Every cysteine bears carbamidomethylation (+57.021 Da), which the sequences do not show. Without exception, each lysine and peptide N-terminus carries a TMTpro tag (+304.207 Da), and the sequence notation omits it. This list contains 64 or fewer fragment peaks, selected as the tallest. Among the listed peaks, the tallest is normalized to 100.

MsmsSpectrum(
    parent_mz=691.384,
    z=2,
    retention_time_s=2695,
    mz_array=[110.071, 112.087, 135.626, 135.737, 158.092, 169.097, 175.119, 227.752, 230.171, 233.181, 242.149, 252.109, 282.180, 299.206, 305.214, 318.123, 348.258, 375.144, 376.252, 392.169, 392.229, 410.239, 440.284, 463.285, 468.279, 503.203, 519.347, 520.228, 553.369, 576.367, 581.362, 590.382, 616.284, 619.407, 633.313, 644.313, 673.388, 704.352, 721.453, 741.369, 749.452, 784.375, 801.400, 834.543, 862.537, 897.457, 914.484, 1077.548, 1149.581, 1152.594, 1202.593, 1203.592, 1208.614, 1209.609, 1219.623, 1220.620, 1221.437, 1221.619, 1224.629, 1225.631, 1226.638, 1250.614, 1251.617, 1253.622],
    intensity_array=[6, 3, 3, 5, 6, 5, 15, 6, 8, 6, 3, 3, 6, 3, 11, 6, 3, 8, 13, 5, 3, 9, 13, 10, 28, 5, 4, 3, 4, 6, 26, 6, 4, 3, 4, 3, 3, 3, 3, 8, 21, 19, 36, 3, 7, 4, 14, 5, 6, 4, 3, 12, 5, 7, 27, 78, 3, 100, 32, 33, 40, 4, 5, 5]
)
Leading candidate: YLPALQGCR
Probability: 99%
Modifications: only the fixed ones; Chemical formula: C55[13C]7H101N15[15N]2O16S; Cleavages seen: 7 of 8
Fragment annotation: R-NH3 immonium (112.087), y1-NH3 (158.092), y1 (175.119), y4-NH3++ (252.109), int LPA (282.180), whole tag (305.214), y2-NH3 (318.123), y3-NH3 (375.144), y3 (392.169), int PALQ (410.239), a1 (440.284), b1 (468.279), y4-NH3 (503.203), y4 (520.228), a2 (553.369), b2 (581.362), y5-NH3 (616.284), y5 (633.313), y6 (704.352), a4 (721.453), b4 (749.452), y7-NH3 (784.375), y7 (801.400), a5 (834.543), b5 (862.537), y8-NH3 (897.457), y8 (914.484)

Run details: Derived from Homo sapiens. Experimental condition: material: cells. The proteins underwent trypsin digestion. Dissociation method: HCD.